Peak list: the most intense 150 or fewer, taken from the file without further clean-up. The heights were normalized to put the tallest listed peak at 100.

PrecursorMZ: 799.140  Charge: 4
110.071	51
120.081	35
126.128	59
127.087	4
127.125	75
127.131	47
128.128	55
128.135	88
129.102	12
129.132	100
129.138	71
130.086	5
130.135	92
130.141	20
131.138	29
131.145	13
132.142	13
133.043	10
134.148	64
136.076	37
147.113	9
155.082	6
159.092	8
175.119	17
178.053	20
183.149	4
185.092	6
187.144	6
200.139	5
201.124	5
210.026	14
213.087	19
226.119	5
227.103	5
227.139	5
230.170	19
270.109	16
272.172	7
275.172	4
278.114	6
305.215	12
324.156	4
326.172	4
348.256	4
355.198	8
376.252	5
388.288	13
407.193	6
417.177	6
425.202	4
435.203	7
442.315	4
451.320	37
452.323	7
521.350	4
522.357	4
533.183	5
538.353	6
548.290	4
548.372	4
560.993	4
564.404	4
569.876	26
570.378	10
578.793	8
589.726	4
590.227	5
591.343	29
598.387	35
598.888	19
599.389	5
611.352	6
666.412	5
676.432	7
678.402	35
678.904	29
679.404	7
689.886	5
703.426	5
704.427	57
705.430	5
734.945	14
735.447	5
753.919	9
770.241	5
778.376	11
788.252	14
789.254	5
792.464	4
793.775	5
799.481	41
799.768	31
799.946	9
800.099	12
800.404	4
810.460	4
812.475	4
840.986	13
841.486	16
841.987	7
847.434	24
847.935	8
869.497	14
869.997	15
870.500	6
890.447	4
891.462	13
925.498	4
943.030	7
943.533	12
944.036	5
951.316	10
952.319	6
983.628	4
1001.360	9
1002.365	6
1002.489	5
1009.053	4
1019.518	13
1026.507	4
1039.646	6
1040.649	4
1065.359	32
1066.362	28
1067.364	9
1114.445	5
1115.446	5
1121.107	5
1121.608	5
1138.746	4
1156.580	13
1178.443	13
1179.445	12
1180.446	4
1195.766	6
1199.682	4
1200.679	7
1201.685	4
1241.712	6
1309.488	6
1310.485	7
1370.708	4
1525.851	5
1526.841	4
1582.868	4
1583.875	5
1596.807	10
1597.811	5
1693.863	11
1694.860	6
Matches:
#1 DM(+15.99)HGDSEYNIMFGPDIC(+57.02)GPGTK(+304.21)K(+304.21)	near certain, 99%
Modifications: oxidation on M2, carbamidomethylation on C17, a TMTpro tag on K22 and a TMTpro tag on K23
Molecular formula: C125[13C]14H215N31[15N]4O44S3
Matched intensity: 67%
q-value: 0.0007
Taxon: Mus musculus
Precursor neutral mass: 3192.531 Da
Residues the ladder does not order: D1-E7, G20-T21
Annotated peaks: 110.071 imm(H), 120.081 imm(F), 126.128 reporter ion, 127.125 reporter ion, 127.131 reporter ion, 128.128 reporter ion, 128.135 reporter ion, 129.132 reporter ion, 129.138 reporter ion, 130.135 reporter ion, 130.141 reporter ion, 131.138 reporter ion, 131.145 reporter ion, 132.142 reporter ion, 133.043 imm(C(cam)), 134.148 reporter ion, 136.076 imm(Y), 270.109 int(GPD), 305.215 intact tag, 326.172 int(PDI), 417.177 int(FGPD), 442.315 y2(2+), 451.320 y1, 452.323 y1 iso1, 521.350 y4(2+), 533.183 b9(2+), 560.993 y10(3+), 569.876 y5(2+), 570.378 y5(2+) iso1, 589.726 b10(2+), 590.227 b10(2+) iso1, 598.387 y6(2+), 598.888 y6(2+) iso1, 599.389 y6(2+) iso2, 678.402 y7(2+), 678.904 y7(2+) iso1, 679.404 y7(2+) iso2, 734.945 y8(2+), 735.447 y8(2+) iso1, 770.241 b7-H2O, 788.252 b7, 789.254 b7 iso1, 792.464 y9(2+), 840.986 y10(2+), 841.486 y10(2+) iso1, 841.987 y10(2+) iso2, 869.497 y11(2+), 869.997 y11(2+) iso1, 870.500 y11(2+) iso2, 943.030 y12(2+), 943.533 y12(2+) iso1, 944.036 y12(2+) iso2, 951.316 b8, 952.319 b8 iso1, 1001.360 b9-CH4SO, 1002.365 b9-CH4SO iso1, 1065.359 b9, 1066.362 b9 iso1, 1067.364 b9 iso2, 1114.445 b10-CH4SO, 1115.446 b10-CH4SO iso1, 1138.746 y5, 1178.443 b10, 1179.445 b10 iso1, 1180.446 b10 iso2, 1195.766 y6, 1309.488 b11, 1310.485 b11 iso1

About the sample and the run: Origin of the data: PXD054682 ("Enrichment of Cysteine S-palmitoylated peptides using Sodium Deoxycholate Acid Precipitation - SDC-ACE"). Organisms in this study: Acyrthosiphon pisum and Mus musculus. Conditions of this sample: material: tissue membrane protein fraction (pooled TMT mix of six tissues); tmt channels: kidney, heart, brain, liver, brown adipose tissue, white adipose tissue (2 replicates each), tissue mixture; extract: SDC-ACE enriched de-palmitoylated peptides; method: TMTpro labelling, high pH RP fractionation, Orbitrap Exploris 480, HCD; fraction: high pH fraction 04. Peptides were produced with trypsin as the protease. Ion dissociation was performed by HCD.